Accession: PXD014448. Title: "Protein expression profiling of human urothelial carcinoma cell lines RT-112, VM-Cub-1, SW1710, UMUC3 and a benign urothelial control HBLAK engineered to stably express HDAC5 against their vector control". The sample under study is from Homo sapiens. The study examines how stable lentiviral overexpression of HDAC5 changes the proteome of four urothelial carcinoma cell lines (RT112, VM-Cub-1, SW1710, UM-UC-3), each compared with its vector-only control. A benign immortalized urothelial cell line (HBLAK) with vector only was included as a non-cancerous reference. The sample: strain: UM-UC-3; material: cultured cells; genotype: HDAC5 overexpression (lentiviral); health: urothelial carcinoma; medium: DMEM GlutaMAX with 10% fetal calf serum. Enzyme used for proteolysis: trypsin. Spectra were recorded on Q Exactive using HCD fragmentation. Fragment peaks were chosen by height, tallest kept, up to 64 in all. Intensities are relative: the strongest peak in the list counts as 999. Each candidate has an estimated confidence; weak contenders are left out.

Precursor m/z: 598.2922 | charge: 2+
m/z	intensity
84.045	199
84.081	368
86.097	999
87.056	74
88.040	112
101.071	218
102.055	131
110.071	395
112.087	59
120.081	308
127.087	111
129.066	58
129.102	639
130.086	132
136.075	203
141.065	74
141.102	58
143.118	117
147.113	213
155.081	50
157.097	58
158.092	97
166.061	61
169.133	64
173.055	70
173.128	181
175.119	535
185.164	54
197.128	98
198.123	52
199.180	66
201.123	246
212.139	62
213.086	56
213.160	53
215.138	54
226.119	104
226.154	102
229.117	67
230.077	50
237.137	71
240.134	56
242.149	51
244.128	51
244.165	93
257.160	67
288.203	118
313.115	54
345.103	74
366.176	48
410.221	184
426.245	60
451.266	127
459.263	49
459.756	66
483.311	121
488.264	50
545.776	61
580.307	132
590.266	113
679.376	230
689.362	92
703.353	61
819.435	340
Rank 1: (+57.02)-DGVGMVEYLR
Certainty: fair
Alternatives: DGVGM(+57.02)VEYLR, speculative
The site of the modification is ambiguous.
Source protein: Serine/arginine-rich splicing factor 9 (SRSF9, Q13242)
Protein positions: 145-154
Species: Homo sapiens
Observed mass: 1194.570 Da
Labelled peaks, assuming the first:
175.12	y1+
288.20	y2+
451.27	y3+
580.31	y4+
679.38	y5+
173.06	b1+
230.08	b2+
158.09	y1-NH3+
84.05	imm. E-H2O
86.10	imm. L/I
88.04	imm. D
102.06	imm. E
112.09	imm. R-NH3
136.08	imm. Y